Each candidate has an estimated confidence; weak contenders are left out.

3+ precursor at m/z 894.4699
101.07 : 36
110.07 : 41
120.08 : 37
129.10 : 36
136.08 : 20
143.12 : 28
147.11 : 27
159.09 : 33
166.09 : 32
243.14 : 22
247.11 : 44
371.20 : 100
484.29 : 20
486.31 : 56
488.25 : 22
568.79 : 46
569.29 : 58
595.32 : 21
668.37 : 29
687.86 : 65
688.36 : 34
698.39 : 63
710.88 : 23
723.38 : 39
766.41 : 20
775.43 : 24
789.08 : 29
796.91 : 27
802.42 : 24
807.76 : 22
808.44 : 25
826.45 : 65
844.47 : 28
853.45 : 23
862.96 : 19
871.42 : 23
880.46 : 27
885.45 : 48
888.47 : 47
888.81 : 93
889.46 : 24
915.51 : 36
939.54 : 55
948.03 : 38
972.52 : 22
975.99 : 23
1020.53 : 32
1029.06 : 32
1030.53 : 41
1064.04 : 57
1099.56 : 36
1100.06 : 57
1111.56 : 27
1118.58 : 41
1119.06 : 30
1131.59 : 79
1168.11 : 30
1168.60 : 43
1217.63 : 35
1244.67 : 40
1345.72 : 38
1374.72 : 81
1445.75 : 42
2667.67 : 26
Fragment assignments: y4 = 486.31; y6 +PD = 698.39; y7 +Q = 826.45; y8 +I = 939.54; y12 = 1374.72; y12(2+) = 687.86; y13 +A = 1445.75; y13(2+) = 723.38; y15(2+) +LF = 853.45; y19(2+) = 1020.53; y20(2+) +S = 1064.04; y21(2+) +A = 1099.56; b2 +IE = 243.14; b3 +Q = 371.20; y7-18 = 808.44; y15-18(2+) = 844.47; precursor-18(3+) = 888.47; imm. Q = 101.07; imm. H = 110.07; imm. F = 120.08; imm. Y = 136.08; precursor-18(3+)+i = 888.81; y21(2+)+i = 1100.06
Hits: {"IEQLASGGGYLFAPSNHIQPDLPTR": "99%"}
PTMs: none
Molecular formula: C120H185N33O37
Calculated mass: 2680.3609 Da
Precursor mass error: +10.0 ppm
Bond coverage: 12 of 24
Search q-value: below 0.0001
Protein: Uroporphyrinogen decarboxylase (DEACI_1567, A0A8S0WN06)
Species: Acididesulfobacillus acetoxydans
Observed mass: 2680.388 Da
Order taken from the database: I1-E2, G7-Y10, L11-F12, P14-H17, P20-D21, L22-R25
Apparently also in the isolation window: GIFHKDKLPNGQTLTDANVGQWIK [z=3] - y1 = 147.11; y8 = 915.51; y10 = 1131.59; y11 = 1244.67; y12 = 1345.72

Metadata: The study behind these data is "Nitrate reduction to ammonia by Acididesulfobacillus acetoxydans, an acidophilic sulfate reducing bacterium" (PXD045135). The sample analysed here came from Acididesulfobacillus acetoxydans. Conditions of this sample: strain: DSM 29876; material: cells; medium: anoxic basal medium with glycerol and yeast extract; time: mid-exponential phase; treatment: nitrate as electron acceptor (20 mM nitrate). Digestion enzyme: trypsin. The instrument was Orbitrap Exploris 480, and the fragmentation method was HCD.